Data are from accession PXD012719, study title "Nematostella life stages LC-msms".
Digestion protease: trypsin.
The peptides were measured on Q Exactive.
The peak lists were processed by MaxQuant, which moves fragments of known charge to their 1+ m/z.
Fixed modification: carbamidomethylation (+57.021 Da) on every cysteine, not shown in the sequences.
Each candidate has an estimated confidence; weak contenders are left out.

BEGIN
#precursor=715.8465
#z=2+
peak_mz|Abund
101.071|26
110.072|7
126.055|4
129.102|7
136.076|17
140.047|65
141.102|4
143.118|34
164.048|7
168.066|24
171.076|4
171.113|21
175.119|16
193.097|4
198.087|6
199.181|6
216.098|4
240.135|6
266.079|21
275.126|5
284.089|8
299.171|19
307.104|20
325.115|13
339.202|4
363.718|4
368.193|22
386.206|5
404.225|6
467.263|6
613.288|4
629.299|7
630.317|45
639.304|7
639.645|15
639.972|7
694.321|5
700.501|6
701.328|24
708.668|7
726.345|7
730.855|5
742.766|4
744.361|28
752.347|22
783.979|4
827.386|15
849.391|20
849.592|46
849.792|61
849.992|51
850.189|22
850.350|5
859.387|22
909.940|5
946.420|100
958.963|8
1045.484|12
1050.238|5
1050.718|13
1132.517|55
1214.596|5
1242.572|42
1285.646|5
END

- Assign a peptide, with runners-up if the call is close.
  * AVQSVSDNPEGATR	secure

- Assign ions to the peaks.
  immonium Q at 101.071; a2 at 143.118; b2 at 171.113; y1 at 175.119; internal QS-H2O at 198.087; internal QS at 216.098; b3 at 299.171; b4-H2O at 368.193; b4 at 386.206; y4 at 404.225; b5-H2O at 467.263; y6-NH3 at 613.288; y6 at 630.317; y7-H2O at 726.345; y7 at 744.361; y8 at 859.387; y9 at 946.420; y10 at 1045.484; y11 at 1132.517; y12-H2O at 1242.572

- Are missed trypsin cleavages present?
  It has none.

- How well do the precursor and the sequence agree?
  -0.9 ppm, based on a calculated m/z of 715.8471.

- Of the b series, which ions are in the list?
  b2, b3 and b4.

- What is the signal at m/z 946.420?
  What appears at m/z 946.420 is y9, namely the last 9 residues (SDNPEGATR), charge 1+.